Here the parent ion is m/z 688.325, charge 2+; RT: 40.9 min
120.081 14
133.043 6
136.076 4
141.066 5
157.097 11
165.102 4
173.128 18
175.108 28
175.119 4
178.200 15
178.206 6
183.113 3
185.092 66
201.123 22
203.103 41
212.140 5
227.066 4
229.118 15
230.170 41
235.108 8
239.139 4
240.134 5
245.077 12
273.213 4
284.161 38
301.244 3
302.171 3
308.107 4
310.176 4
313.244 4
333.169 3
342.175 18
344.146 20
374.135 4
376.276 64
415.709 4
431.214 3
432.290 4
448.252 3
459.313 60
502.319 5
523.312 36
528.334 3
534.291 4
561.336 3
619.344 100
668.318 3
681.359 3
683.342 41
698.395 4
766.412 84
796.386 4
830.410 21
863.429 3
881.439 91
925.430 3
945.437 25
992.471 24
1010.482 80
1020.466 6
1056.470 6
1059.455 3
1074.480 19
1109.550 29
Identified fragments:
mz,ion
376.28,y1
523.31,y2
683.34,y3
830.41,y4
415.71,y4++
945.44,y5
1074.48,y6
203.10,b2
302.17,b3
431.21,b4
459.31,y2-CH4SO
619.34,y3-CH4SO
766.41,y4-CH4SO
881.44,y5-CH4SO
1010.48,y6-CH4SO
1056.47,y6-H2O
1109.55,y7-CH4SO
185.09,b2-H2O
284.16,b3-H2O
175.11,a2
344.15,internal-VED
120.08,immonium F
133.04,immonium C(cam)
230.17,tag ion
Candidates:
- TTVEDFC[Carbamidomethyl]M[Oxidation]K[TMT6plex], probability 99%
Modifications: carbamidomethylation on C7, oxidation on M8 and a TMT 6/10/11-plex tag on K9
Calculated monoisotopic mass: 1374.6362 Da
Explained intensity: 78%
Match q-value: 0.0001
Taxon: Mus musculus
Observed mass: 1374.635 Da
Order not shown by the fragments: none

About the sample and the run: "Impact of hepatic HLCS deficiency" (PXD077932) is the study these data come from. The sample under study is from Mus musculus. Sample details: run type: fraction series; material: liver; genotype: Hlcs floxed; time: 24 h fasted; tmt mix: eGFP-injected control and iCre-injected Hlcs liver knockout; fraction: 10. Digest: trypsin. MS instrument: Orbitrap Fusion Lumos | fragmentation: HCD.